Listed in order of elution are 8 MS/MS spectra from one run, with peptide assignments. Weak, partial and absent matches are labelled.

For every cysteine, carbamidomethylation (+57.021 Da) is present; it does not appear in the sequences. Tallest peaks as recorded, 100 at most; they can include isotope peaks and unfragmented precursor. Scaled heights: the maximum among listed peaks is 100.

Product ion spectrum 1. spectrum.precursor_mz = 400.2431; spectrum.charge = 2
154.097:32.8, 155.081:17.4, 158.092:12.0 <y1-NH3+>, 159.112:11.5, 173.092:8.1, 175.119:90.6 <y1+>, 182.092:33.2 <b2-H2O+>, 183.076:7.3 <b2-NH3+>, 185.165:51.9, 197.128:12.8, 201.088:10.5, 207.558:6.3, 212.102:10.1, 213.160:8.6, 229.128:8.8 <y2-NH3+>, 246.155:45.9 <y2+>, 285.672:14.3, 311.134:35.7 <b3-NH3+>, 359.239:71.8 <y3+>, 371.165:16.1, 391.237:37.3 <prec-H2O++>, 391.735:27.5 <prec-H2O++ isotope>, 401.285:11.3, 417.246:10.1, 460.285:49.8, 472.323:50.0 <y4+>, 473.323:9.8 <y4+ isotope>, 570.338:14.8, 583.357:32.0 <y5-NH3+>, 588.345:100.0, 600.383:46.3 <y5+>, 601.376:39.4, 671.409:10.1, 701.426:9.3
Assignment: QAQLLAR
ID confidence: 0.98
Alternatives: -
Bonds covered: 5 of 6

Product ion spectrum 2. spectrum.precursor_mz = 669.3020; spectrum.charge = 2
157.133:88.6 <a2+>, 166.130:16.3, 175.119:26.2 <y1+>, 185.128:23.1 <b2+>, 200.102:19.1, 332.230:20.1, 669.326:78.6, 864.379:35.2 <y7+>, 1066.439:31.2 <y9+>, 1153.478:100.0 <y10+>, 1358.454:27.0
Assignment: ALSSDFNDSPER
ID confidence: 0.90
Alternatives: -
Bonds covered: 4 of 11

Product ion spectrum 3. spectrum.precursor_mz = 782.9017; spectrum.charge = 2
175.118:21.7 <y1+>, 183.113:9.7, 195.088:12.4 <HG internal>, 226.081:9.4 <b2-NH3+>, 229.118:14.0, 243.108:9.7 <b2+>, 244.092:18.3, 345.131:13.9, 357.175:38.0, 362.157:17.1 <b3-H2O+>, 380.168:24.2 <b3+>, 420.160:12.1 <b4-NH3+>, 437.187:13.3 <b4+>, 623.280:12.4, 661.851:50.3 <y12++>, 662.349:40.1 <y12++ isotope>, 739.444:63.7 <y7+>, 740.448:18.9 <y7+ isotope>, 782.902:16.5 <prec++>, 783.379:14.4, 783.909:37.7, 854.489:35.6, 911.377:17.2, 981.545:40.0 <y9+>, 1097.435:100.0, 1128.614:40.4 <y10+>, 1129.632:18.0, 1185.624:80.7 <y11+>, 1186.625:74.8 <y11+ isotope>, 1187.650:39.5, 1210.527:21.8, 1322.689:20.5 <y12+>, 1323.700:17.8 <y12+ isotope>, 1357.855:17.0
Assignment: NQHGFQNPTGPIVR
ID confidence: 0.90
Alternatives: -
Bonds covered: 6 of 13

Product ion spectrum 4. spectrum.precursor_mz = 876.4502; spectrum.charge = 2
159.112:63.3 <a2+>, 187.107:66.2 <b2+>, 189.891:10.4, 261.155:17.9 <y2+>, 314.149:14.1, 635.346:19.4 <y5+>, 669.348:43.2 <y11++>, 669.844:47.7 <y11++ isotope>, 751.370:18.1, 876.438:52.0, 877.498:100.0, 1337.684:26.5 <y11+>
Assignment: SVLDPSFQKDFNLNK
ID confidence: 0.90
Alternatives: -
Bonds covered: 4 of 14

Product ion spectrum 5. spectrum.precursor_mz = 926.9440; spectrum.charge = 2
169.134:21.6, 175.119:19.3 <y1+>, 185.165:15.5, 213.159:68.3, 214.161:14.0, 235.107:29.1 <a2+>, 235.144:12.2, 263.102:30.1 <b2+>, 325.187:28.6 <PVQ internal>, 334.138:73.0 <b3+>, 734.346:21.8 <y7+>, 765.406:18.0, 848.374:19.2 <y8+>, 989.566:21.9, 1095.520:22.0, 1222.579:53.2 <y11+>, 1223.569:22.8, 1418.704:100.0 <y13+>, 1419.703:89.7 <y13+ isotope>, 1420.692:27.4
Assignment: DFATPVQFVNASAQSDR
ID confidence: 0.90
Alternatives: -
Bonds covered: 7 of 16

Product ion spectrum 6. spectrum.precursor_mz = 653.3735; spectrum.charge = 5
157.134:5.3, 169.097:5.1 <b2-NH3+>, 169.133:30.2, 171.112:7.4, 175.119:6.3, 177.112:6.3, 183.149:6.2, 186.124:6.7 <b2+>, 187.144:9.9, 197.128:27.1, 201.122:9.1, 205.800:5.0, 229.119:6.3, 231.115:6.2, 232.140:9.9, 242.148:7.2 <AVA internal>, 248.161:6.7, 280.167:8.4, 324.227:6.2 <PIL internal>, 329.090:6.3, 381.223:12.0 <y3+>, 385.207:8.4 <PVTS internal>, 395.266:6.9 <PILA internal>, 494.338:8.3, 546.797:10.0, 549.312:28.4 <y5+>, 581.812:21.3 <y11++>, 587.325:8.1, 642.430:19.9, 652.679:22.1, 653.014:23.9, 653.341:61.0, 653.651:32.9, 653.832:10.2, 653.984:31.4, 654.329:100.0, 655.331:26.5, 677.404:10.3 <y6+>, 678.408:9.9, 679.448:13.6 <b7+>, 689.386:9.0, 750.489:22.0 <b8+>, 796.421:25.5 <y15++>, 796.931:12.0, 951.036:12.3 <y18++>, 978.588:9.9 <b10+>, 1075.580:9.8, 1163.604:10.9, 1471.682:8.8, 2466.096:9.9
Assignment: GKPILAVAVEPVTSPVISQTLAGEEVKPAPHK
ID confidence: 0.90
Alternatives: -
Bonds covered: 10 of 31

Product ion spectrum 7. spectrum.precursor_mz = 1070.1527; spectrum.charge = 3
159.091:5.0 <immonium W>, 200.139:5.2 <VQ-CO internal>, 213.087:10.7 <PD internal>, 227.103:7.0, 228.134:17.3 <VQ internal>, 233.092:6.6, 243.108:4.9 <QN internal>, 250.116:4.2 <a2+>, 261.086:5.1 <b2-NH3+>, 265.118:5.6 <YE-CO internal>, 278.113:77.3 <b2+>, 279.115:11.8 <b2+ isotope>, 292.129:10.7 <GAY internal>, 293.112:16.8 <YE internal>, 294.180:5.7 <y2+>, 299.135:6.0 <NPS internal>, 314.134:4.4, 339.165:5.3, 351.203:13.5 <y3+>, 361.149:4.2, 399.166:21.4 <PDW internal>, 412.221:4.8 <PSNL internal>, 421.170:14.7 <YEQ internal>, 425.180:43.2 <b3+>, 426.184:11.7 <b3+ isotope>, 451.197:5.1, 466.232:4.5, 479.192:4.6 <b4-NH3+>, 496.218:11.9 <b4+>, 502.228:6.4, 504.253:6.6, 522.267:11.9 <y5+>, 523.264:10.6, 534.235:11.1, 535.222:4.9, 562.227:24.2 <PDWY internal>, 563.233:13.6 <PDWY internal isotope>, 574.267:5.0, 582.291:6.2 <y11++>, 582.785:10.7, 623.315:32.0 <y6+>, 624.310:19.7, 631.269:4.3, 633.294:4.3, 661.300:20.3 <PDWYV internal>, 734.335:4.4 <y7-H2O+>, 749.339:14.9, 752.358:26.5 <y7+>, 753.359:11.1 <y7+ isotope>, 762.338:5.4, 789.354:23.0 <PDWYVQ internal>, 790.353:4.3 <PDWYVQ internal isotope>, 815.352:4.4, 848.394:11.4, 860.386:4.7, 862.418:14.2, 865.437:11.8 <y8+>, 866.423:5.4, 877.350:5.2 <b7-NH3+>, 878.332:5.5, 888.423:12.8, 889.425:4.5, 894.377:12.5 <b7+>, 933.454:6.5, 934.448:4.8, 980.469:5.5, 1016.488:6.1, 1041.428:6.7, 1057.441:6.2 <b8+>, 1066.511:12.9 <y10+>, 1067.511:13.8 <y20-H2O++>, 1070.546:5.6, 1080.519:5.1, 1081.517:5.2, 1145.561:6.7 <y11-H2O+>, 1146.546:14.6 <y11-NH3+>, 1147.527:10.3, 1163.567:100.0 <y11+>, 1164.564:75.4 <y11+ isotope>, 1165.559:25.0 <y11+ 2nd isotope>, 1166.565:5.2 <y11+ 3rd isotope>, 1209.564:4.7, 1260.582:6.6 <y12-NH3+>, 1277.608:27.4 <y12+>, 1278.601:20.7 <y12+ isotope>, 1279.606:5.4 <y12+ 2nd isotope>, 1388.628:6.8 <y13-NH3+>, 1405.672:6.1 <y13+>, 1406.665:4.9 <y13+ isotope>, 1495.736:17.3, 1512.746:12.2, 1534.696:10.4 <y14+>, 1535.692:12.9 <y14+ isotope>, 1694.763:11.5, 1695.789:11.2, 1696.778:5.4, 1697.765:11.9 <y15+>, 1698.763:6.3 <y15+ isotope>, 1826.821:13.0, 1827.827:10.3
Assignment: YNFAPDWYVQVGAYEQNPSNLETGNGFK
ID confidence: 0.90
Alternatives: -
Bonds covered: 17 of 27

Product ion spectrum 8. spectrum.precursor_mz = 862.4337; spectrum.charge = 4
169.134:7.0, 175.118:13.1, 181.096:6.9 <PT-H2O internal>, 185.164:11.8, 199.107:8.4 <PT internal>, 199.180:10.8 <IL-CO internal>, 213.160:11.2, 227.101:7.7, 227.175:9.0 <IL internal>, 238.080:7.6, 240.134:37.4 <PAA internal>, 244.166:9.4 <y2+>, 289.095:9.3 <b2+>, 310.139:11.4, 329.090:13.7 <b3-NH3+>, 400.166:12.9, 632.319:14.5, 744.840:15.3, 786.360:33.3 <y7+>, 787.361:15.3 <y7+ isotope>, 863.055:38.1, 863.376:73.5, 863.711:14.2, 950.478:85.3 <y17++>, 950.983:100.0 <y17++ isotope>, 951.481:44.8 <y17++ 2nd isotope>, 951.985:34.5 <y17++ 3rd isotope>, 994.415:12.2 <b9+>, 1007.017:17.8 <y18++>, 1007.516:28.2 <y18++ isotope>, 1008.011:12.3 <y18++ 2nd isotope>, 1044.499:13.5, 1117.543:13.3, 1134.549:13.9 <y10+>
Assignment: QCGVSFLDSPTEILPAALHYLGYKPDTDNPK
ID confidence: 0.60
Alternatives: -

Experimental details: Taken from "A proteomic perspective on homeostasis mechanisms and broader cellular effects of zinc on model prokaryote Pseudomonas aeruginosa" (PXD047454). The material is from Pseudomonas aeruginosa PAO1. Recorded for this sample: material: cells; medium: M9 minimal medium; time: 16 h (mid-log phase). The digest was prepared with trypsin. The peptides were measured on Q Exactive.